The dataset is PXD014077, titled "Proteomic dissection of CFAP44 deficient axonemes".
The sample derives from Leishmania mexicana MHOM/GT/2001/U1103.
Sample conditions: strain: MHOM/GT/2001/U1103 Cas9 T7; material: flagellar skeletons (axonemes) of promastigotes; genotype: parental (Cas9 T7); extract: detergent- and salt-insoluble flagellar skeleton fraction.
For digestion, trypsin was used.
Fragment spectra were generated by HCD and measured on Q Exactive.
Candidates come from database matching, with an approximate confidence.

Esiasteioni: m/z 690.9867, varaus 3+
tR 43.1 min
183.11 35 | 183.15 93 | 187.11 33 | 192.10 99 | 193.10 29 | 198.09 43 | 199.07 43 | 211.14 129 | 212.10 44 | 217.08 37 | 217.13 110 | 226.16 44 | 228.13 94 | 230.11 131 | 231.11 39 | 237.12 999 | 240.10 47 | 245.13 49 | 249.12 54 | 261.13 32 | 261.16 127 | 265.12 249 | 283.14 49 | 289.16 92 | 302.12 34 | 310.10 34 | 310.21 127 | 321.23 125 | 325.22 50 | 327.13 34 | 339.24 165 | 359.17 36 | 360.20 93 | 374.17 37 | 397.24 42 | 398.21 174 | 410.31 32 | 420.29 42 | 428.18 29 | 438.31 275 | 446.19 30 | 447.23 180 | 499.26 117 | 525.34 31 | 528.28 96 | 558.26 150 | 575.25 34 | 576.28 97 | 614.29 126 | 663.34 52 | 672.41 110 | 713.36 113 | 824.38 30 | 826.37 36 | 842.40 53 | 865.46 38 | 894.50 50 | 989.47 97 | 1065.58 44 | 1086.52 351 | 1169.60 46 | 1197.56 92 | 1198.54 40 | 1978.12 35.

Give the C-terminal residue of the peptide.
Lysine, K.

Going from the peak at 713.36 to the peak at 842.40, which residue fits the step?
Gap 129.04: glutamate (E), residue mass 129.04.

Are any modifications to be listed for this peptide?
No reportable modification.

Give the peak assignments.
{"261.16": "y2", "398.21": "y3", "499.26": "y4", "614.29": "y5", "713.36": "y6", "842.40": "y7", "989.47": "y8", "1086.52": "y9", "265.12": "b2", "824.38": "y7-H2O", "1197.56": "y10-NH3", "237.12": "a2", "199.07": "internal-SE-H2O", "212.10": "internal-TQ-H2O", "217.08": "internal-SE", "217.13": "internal-PF-CO", "230.11": "internal-TQ", "231.11": "internal-FT-H2O", "245.13": "internal-PF", "249.12": "internal-FT", "374.17": "internal-PFE"}

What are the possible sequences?
TYFTQSEQPFEVDTHNK
How sure: very strong

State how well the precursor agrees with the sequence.
The theoretical value, m/z 690.9850, yields a relative error of +2.5 ppm.

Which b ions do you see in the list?
b2.

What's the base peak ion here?
Assignment for m/z 237.12: a2, i.e. the first 2 residues (TY), charge 1+, minus CO.

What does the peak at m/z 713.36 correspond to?
m/z 713.36 is y6: the last 6 residues (VDTHNK), charge 1+.